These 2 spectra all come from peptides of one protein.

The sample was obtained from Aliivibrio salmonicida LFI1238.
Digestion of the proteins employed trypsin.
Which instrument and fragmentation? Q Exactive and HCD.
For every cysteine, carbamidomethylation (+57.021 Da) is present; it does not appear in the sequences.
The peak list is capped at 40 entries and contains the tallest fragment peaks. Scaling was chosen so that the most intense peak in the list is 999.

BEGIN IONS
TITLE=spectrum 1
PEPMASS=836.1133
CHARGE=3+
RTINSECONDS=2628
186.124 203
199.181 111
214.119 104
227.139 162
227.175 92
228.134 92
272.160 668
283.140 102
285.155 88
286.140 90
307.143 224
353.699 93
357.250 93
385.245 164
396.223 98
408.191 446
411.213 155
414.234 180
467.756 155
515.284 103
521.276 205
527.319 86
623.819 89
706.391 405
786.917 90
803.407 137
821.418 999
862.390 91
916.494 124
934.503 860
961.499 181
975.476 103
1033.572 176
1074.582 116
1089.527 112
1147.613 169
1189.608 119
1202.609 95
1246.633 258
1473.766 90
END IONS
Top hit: SALLEDKGFLDGLNVIN[Deamidated]GKITCK
Assignment confidence: 99%
Peaks accounted for:
y7: 821.418
y8: 934.503
b3: 272.160
y3: 408.191
y6: 706.391
b12: 1246.633
y2: 307.143
y4: 521.276
int KG: 186.124
b9: 961.499
int IN[Deamidated]GK: 414.234
y9: 1033.572
y10: 1147.613
b4: 385.245
y8++: 467.756
y7++: 411.213
y7-H2O: 803.407
y8-H2O: 916.494
b11: 1189.608
b10: 1074.582
int LL-CO: 199.181
int NV: 214.119
a4: 357.250
y6++: 353.699
int LL: 227.175
int LN: 228.134
b15++: 786.917
int LDG: 286.140
b14: 1473.766
b12++: 623.819
int GLN: 285.155

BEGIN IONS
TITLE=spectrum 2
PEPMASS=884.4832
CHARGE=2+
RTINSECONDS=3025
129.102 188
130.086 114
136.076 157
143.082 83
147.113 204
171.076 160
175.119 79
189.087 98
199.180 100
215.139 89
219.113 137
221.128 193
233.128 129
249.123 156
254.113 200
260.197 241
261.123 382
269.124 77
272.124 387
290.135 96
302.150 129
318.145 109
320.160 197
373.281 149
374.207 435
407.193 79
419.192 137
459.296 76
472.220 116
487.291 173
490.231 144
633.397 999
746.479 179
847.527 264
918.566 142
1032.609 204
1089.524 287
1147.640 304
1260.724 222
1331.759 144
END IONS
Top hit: TSTFALN[Deamidated]NATLPYIIK
Assignment confidence: 95%
Peaks accounted for:
y5: 633.397
int LPY: 374.207
b3-H2O: 272.124
int PY: 261.123
y10: 1147.640
y7: 847.527
y2: 260.197
y11: 1260.724
y9: 1032.609
y1: 147.113
int TFA: 320.160
int TF-CO: 221.128
y1-H2O: 129.102
y6: 746.479
int LPYI: 487.291
b2-H2O: 171.076
imm. Y: 136.076
int TF: 249.123
y3: 373.281
b5-H2O: 490.231
y12: 1331.759
y8: 918.566
b4-H2O: 419.192
int FA: 219.113
int TFA-H2O: 302.150
int PY-CO: 233.128
y1-NH3: 130.086
b2: 189.087
b3: 290.135
int TL: 215.139
int STFA: 407.193

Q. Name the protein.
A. Alanine dehydrogenase (aladh, B6ENN0).

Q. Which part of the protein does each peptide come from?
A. TSTFALNNATLPYIIK (308-323), SALLEDKGFLDGLNVINGKITCK (331-353).

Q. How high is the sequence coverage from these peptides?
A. Coverage by residue: 39 of 372 (10%).